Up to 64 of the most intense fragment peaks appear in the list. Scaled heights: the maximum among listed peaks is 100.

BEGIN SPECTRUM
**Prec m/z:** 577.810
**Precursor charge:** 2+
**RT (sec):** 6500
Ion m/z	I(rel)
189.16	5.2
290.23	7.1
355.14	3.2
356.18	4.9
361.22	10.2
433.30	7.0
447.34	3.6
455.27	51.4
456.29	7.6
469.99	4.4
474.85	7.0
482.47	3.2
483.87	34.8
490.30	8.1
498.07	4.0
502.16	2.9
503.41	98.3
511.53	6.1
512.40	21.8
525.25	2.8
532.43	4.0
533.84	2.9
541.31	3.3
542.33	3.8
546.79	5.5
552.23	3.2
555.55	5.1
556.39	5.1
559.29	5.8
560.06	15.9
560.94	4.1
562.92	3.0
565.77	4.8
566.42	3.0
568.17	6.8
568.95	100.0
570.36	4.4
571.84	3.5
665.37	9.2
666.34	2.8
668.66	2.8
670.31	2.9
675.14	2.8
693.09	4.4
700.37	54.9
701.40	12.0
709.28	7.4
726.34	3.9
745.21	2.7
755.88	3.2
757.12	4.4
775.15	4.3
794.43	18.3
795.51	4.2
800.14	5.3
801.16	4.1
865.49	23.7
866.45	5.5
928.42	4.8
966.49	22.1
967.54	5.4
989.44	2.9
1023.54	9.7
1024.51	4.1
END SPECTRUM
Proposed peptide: M(+15.99)PPLPLEATGL
Certainty: 99%
Modifications: oxidation on M1; Formula: C52H87N11O16S; Theoretical neutral mass: 1153.6053 Da; Cleavages seen: 7 of 10; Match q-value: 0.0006; Specificity: one end was not made by the enzyme; Order not fixed by the main ion series: M1-L4
Marked peaks: prec-H2O++ 568.95 | y7+ 700.37 | b4+ 455.27 | b8+ 865.49 | b9+ 966.49 | b7+ 794.43 | y7+ isotope 701.40 | y4+ 361.22 | b10+ 1023.54 | b6+ 665.37 | y5+ 490.30 | b4+ isotope 456.29 | y3+ 290.23 | b8+ isotope 866.45 | b9+ isotope 967.54 | y2+ 189.16 | b10+ isotope 1024.51 | b5+ 552.23 | b6+ isotope 666.34

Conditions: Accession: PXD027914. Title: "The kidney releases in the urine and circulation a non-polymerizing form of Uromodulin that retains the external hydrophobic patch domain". Sample: Homo sapiens. Sample conditions: method: Orbitrap Fusion Lumos, chymotrypsin digest, CID. Proteins were subjected to digestion with chymotrypsin. Fragmentation: CID. The fragment scans are low resolution (about ±0.5 m/z).